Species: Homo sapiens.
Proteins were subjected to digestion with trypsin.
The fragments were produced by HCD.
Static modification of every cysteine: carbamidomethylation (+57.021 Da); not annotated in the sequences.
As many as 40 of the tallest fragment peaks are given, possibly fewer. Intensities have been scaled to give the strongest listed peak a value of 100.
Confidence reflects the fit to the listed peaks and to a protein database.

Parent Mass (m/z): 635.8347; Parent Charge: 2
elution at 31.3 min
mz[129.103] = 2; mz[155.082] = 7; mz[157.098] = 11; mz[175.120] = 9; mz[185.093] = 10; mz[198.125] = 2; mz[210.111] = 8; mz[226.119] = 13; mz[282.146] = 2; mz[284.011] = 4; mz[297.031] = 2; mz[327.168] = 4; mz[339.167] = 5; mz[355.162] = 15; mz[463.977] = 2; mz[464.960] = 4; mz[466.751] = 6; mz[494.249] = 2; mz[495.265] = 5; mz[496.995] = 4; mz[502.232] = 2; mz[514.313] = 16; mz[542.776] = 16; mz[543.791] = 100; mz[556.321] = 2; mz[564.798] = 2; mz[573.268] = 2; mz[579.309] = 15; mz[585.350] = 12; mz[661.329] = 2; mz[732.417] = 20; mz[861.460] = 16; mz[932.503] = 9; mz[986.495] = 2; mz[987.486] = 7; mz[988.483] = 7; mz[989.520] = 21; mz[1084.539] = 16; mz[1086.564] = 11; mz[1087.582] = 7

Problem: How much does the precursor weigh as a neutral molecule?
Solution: 1269.655 Da; that is (m/z − 1.00728) times 2.

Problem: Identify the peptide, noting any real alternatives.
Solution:
1. (ac)-AAPGAEFAPNKR | 99%

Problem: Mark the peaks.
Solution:
155.082: int PG
157.098: a2
175.120: y1
185.093: b2
226.119: int APG
282.146: b3
339.167: b4
355.162: int PGAE
466.751: y8++
495.265: y9++
502.232: int PGAEF
514.313: y4
543.791: y10++
573.268: int PGAEFA
579.309: y11++
585.350: y5
732.417: y6
861.460: y7
932.503: y8
989.520: y9
1086.564: y10

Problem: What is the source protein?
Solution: Non-POU domain-containing octamer-binding protein (NONO, Q15233), residues 457 to 468.

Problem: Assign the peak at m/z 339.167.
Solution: Assignment for m/z 339.167: b4, i.e. the first 4 residues (AAPG), charge 1+.

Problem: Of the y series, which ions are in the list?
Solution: y1, y4, y5, y6, y7, y8, y9, y10 and y11.